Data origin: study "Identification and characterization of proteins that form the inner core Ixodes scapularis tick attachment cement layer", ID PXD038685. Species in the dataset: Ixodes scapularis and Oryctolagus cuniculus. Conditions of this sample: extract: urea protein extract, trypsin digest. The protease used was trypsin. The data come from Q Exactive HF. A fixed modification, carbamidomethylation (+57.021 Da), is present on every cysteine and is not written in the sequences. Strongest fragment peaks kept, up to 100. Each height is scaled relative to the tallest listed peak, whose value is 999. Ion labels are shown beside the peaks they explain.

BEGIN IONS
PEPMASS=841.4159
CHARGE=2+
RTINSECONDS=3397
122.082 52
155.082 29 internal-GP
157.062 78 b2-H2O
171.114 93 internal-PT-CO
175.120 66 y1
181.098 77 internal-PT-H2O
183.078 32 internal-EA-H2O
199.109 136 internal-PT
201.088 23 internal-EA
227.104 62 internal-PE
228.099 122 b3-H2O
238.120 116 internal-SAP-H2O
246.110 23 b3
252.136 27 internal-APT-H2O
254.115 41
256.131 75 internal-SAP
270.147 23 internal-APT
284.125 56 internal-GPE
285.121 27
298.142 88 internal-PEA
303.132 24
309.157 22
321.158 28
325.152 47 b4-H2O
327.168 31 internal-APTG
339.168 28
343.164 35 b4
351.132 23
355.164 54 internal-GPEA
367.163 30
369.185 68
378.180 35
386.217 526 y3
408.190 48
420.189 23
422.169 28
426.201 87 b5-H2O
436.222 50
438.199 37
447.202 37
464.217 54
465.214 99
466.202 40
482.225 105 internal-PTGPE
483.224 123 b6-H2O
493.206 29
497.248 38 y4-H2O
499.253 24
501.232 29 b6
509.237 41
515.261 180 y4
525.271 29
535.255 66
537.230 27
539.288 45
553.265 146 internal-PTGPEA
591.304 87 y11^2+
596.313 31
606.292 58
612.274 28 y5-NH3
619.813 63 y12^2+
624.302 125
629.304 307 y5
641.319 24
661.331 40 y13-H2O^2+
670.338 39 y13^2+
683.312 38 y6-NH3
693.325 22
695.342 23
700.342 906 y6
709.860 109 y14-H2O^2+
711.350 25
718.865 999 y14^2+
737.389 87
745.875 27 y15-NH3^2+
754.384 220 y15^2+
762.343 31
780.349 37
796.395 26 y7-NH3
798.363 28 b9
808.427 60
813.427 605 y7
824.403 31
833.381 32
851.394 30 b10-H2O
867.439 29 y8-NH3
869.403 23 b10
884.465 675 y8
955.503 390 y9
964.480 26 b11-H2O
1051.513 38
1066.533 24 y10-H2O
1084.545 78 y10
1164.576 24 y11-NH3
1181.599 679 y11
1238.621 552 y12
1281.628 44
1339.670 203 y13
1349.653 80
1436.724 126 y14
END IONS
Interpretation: SSAPTGPEAAIANEPNR (prob. 99%)
Elemental formula: C69H112N22O27 | Calculated mass: 1680.8067 Da | Precursor error: +6.3 ppm | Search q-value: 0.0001 | Protein's organism: Ixodes scapularis